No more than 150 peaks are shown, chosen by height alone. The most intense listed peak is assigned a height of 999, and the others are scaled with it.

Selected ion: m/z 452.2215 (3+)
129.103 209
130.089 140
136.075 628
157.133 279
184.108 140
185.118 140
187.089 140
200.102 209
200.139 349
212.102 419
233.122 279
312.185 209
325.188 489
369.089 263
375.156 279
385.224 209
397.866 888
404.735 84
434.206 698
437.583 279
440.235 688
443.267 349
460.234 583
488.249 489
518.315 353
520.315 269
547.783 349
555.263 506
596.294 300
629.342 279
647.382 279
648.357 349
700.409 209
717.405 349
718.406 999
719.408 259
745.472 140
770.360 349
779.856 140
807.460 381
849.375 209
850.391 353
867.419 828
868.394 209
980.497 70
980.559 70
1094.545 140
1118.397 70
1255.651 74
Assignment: YPNLPSQDQHR (0.99)
Mods: none | Formula: C58H87N19O19 | Calculated mass: 1353.6426 Da | Bonds covered: 7 of 10
Fragment assignments: 440.24: y3, 555.26: y4, 770.36: y6, 867.42: y7, 434.21: y7²⁺, 980.50: y8, 1094.55: y9, 596.29: y10²⁺, 397.87: y10³⁺, 488.25: b4, 850.39: y7-NH3, 325.19: internal-PNL, 136.08: imm. Y

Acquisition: The sample is from Sus scrofa domesticus. Sample conditions: material: spermatozoa. Peptides were generated by digestion with trypsin. The mass spectrometer was TripleTOF 5600.